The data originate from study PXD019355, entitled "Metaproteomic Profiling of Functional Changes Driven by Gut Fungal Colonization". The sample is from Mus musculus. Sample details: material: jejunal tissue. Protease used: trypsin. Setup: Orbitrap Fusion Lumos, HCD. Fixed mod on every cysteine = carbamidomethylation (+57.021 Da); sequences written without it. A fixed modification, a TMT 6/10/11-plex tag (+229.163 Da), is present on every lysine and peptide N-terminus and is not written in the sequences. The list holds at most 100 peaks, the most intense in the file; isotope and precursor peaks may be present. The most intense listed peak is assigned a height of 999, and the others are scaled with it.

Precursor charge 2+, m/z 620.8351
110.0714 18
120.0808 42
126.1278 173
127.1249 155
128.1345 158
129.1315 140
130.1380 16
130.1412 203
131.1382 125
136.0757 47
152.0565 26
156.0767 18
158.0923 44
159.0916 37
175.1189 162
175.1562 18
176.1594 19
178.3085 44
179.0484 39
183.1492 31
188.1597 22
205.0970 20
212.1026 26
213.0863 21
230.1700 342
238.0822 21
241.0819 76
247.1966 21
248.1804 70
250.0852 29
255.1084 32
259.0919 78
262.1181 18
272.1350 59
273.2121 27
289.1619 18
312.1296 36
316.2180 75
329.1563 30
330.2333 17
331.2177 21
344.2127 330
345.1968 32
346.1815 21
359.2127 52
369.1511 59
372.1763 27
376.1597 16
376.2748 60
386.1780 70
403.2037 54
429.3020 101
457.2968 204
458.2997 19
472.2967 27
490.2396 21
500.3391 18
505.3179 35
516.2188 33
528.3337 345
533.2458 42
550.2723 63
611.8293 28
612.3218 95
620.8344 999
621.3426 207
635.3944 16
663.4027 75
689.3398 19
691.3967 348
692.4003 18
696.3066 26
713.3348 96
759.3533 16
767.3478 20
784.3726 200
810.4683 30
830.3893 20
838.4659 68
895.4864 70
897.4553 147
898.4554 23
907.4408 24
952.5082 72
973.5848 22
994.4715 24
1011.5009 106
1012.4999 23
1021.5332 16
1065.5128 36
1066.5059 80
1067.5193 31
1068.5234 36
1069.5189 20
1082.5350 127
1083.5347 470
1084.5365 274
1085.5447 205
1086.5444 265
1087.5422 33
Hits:
1. NIAYFGGNR | high
Chemical formula: C53[13C]4H86N15[15N]O15
Error: -0.5 ppm
Bonds covered: 8 of 8
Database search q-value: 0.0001
Taxon: Mus musculus
Precursor neutral mass: 1239.656 Da
Order taken from the database: none
Annotated peaks:
y(1) +R: 175.1189
y(2) +N: 289.1619
y(3) +G: 346.1815
y(4) +G: 403.2037
y(5) +F: 550.2723
y(6) +Y: 713.3348
y(7) +A: 784.3726
y(8) +I: 897.4553
b(1) +N: 344.2127
b(2) +I: 457.2968
b(3) +A: 528.3337
b(4) +Y: 691.3967
b(5) +F: 838.4659
b(6) +G: 895.4864
b(7) +G: 952.5082
y(1)-NH3: 158.0923
y(2)-NH3: 272.1350
y(3)-NH3: 329.1563
y(4)-NH3: 386.1780
y(5)-NH3: 533.2458
y(6)-NH3: 696.3066
y(7)-NH3: 767.3478
a(1): 316.2180
a(2): 429.3020
a(3): 500.3391
a(4): 663.4027
a(5): 810.4683
precursor-H2O++: 611.8293
precursor-NH3++: 612.3218
precursor++: 620.8344
FG internal: 205.0970
FGG internal: 262.1181
FGGN internal: 376.1597
immonium F: 120.0808
immonium Y: 136.0757
tag ion: 230.1700
tag reporter: 126.1278
tag reporter: 127.1249
tag reporter: 128.1345
tag reporter: 129.1315
tag reporter: 130.1380
tag reporter: 130.1412
tag reporter: 131.1382
b(2) M+1: 458.2997
b(4) M+1: 692.4003
y(8) M+1: 898.4554